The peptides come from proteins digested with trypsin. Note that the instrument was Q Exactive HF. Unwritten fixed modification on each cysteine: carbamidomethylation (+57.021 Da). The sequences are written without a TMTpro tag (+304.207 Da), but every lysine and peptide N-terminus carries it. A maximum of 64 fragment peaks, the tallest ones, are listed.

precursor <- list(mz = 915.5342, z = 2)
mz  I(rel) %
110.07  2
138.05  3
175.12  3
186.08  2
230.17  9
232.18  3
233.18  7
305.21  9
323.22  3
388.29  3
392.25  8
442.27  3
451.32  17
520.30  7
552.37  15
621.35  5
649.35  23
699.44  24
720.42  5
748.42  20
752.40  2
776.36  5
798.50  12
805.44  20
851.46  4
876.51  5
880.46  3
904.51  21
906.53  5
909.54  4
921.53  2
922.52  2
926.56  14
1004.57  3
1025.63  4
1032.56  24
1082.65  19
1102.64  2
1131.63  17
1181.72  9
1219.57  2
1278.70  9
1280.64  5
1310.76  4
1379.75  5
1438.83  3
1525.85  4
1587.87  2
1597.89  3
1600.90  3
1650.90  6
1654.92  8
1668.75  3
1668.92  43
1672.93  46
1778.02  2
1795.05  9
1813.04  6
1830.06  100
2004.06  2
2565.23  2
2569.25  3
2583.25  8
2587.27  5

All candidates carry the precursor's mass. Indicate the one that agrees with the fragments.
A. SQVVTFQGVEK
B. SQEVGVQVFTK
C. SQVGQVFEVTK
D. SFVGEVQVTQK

SQEVGVQVFTK, listed as B.

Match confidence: confident
Labelled peaks:
  451.32 y1
  552.37 y2
  699.44 y3
  798.50 y4
  926.56 y5
  1025.63 y6
  1082.65 y7
  1181.72 y8
  1310.76 y9
  1438.83 y10
  392.25 b1
  520.30 b2
  649.35 b3
  748.42 b4
  805.44 b5
  904.51 b6
  1032.56 b7
  1131.63 b8
  1278.70 b9
  1379.75 b10
  909.54 y5-NH3
  621.35 a3
  720.42 a4
  876.51 a6
  1004.57 a7
  906.53 precursor-H2O++
  1830.06 precursor
  305.21 cleaved tag